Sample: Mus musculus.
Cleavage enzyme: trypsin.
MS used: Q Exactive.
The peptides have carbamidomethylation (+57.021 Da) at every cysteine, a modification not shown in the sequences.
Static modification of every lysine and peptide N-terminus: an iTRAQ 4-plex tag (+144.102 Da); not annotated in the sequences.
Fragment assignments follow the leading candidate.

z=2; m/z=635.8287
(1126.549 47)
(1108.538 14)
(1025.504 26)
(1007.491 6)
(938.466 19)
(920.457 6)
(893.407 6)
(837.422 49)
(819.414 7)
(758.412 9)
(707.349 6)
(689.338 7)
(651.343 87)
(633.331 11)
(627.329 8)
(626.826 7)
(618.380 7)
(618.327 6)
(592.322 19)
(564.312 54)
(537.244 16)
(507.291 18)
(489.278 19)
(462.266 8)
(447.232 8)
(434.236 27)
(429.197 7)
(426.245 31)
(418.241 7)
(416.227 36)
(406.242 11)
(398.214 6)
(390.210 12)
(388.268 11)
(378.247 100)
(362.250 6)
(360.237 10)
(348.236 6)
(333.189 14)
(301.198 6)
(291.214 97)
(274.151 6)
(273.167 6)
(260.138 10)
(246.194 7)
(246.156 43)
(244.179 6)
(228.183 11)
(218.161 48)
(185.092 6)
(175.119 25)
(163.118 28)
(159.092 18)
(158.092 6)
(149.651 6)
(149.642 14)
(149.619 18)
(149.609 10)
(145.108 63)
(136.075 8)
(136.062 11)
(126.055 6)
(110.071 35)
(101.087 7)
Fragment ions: y1 +K = 291.214, y2 +S = 378.247, y3 +E = 507.291, y4 +G = 564.312, y5 +S = 651.343, y6 +W = 837.422, y7 +T = 938.466, y8 +S = 1025.504, b1 +T = 246.156, b2 +S = 333.189, b3 +T = 434.236, b5 +WS = 707.349, b7 +GE = 893.407, y2-H2O = 360.237, y3-H2O = 489.278, y5-H2O = 633.331, y6-H2O = 819.414, y7-H2O = 920.457, y8-H2O = 1007.491, b3-H2O = 416.227, b5-H2O = 689.338, a1 = 218.161, a3 = 406.242, p-H2O++ = 626.826, W immonium = 159.092, whole tag = 145.108, p-H2O++ isotope = 627.329
Rank 1: TSTWSGESK [high]
Molecular formula: C49[13C]6H87N13[15N]2O19; Share of listed intensity explained: 64%; Backbone bonds with an ion: 8 of 8; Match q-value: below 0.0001; Precursor neutral mass: 1269.643 Da